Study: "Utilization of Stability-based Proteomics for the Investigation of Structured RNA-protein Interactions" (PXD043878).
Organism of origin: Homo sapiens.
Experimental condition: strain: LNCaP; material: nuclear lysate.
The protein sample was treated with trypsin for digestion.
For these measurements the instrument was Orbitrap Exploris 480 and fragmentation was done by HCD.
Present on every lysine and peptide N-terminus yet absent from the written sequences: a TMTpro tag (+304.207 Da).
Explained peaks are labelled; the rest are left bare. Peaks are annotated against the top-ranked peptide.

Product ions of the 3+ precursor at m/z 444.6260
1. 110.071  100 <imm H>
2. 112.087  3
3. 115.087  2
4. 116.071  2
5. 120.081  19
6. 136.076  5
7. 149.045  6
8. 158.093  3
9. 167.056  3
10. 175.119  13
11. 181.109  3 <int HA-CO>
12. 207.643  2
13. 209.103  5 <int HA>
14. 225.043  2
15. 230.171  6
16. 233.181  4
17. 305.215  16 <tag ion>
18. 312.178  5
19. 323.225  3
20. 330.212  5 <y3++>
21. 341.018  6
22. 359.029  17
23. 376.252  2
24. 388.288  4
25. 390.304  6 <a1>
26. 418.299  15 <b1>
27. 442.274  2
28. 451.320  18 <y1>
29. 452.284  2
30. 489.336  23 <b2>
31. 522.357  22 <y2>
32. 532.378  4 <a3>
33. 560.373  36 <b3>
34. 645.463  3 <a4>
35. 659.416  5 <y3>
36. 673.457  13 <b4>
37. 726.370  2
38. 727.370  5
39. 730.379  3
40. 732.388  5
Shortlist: {"LAALHAK": "99%"}
Elemental formula: C49[13C]14H108N12[15N]4O14 | Theoretical neutral mass: 1330.8582 Da | Mass error: -1.5 ppm | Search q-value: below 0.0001 | Protein: Coiled-coil and C2 domain-containing protein 1A (CC2D1A, Q6P1N0) | Location: 269-275 | Protein's organism: Homo sapiens | Measured neutral mass: 1330.856 Da | Residues the ladder does not order: none